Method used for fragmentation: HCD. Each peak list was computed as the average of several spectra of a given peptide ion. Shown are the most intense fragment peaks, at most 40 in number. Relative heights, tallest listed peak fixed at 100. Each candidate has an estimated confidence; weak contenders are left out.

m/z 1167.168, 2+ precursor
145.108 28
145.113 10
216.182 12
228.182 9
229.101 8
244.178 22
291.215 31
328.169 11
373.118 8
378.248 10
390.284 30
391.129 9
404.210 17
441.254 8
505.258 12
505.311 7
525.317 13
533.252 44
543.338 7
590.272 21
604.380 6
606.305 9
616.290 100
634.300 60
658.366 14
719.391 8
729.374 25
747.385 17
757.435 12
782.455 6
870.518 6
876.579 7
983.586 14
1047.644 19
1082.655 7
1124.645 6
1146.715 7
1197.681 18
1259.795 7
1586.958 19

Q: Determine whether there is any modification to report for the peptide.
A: Yes. Modification entry: an iTRAQ 4-plex tag on the N-terminus, carbamidomethylation on C2, an iTRAQ 4-plex tag on K13 and an iTRAQ 4-plex tag on K17.

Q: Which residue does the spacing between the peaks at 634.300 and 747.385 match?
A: A difference of 113.085 is observed; it matches leucine or isoleucine (L/I), residue mass 113.084.

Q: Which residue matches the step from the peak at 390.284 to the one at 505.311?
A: It works out to 115.027, which fits aspartate (D) (residue mass 115.027).

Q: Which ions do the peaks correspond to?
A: 616.29 b4-H2O; 634.30 b4; 533.25 b3; 291.22 y1; 390.28 y2; 145.11 whole tag; 729.37 b5-H2O; 244.18 b1; 1586.96 y12; 1047.64 y7; 747.39 b5; 404.21 b2; 216.18 a1; 505.26 a3; 328.17 int PMV; 606.31 a4; 391.13 int C(+57.02)ET; 441.25 int IPMV; 229.10 int PM; 719.39 a5; 373.12 int C(+57.02)ET-H2O; 505.31 y3; 876.58 y5; 543.34 int VGNK(+144.10); 1259.80 y9; 1146.72 y8; 604.38 y4

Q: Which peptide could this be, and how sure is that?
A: (+144.10)-VC(+57.02)ETIPMVLVGNK(+144.10)VDVK(+144.10)
Estimated confidence: high, 99%
Not ruled out: none in contention

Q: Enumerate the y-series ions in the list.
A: y1, y2, y3, y4, y5, y7, y8, y9 and y12.

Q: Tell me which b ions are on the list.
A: b1, b2, b3, b4 and b5.